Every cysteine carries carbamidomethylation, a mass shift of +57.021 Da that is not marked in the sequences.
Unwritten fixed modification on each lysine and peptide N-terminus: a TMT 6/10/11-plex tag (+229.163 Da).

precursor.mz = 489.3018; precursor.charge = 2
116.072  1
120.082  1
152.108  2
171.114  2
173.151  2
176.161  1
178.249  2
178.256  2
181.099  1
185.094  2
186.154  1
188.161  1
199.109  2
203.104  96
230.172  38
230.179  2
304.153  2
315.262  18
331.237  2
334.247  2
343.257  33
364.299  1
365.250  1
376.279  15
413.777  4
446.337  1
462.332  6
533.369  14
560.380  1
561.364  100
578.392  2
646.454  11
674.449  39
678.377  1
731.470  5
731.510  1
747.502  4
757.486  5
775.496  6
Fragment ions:
immonium F 120.082
TP-CO internal 171.114
TP-H2O internal 181.099
y2-H2O 185.094
TP internal 199.109
y2 203.104
cleaved tag 230.172
y3 304.153
a1 315.262
b1 343.257
a2 462.332
a3 533.369
b3 561.364
a4 646.454
b4 674.449
a5 747.502
b5-H2O 757.486
b5 775.496
Top candidate: IFALTPS, 80%

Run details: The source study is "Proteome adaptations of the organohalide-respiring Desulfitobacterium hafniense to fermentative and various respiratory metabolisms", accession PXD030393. Organism of origin: Desulfitobacterium hafniense DCB-2. Protein cleavage by trypsin. Fragmentation was carried out by HCD, with Orbitrap Fusion Lumos as the instrument.